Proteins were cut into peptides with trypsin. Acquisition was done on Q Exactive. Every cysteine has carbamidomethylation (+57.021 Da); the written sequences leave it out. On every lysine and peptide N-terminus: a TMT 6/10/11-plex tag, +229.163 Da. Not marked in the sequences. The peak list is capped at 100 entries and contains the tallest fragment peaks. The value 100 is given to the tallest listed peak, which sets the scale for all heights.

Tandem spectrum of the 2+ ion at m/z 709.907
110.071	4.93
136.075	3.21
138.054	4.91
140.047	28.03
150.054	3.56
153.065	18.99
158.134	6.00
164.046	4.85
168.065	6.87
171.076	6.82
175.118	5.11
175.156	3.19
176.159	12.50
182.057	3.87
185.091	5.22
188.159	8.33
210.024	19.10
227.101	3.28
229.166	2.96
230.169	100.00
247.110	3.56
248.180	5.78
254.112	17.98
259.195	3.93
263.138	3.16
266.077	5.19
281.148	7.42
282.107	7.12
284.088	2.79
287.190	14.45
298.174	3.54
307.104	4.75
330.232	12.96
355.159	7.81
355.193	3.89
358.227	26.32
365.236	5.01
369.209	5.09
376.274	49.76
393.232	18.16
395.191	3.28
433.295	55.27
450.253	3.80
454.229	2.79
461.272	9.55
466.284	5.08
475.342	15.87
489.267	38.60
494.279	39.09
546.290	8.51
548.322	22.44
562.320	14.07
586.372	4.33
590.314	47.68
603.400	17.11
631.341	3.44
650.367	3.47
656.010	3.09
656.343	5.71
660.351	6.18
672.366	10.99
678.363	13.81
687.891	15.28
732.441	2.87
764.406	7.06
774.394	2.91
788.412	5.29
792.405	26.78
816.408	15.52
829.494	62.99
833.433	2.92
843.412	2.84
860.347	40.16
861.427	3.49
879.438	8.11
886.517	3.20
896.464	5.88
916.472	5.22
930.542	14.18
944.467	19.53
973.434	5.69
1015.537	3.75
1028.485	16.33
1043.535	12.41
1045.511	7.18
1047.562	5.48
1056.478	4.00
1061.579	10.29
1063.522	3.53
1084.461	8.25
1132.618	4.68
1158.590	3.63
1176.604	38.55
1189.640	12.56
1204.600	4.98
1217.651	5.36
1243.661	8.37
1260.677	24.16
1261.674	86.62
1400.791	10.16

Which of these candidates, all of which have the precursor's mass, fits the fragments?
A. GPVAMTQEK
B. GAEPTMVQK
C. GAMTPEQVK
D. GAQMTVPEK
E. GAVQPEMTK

C, namely GAMTPEQVK. Compare the matched b and y ions: 4 for A, 8 for B, 15 for C, 6 for D and 7 for E.

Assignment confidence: 99%
Fragment assignments: 230.17 is intact tag | 259.20 is a1 | 287.19 is b1 | 330.23 is a2 | 355.16 is internal PEQ | 358.23 is b2 | 376.27 is y1 | 454.23 is internal PEQV | 461.27 is a3 | 475.34 is y2 | 489.27 is b3 | 562.32 is a4 | 586.37 is y3-NH3 | 590.31 is b4 | 603.40 is y3 | 732.44 is y4 | 788.41 is a6 | 816.41 is b6 | 829.49 is y5 | 916.47 is a7 | 930.54 is y6 | 944.47 is b7 | 1015.54 is a8 | 1043.54 is b8 | 1061.58 is y7 | 1132.62 is y8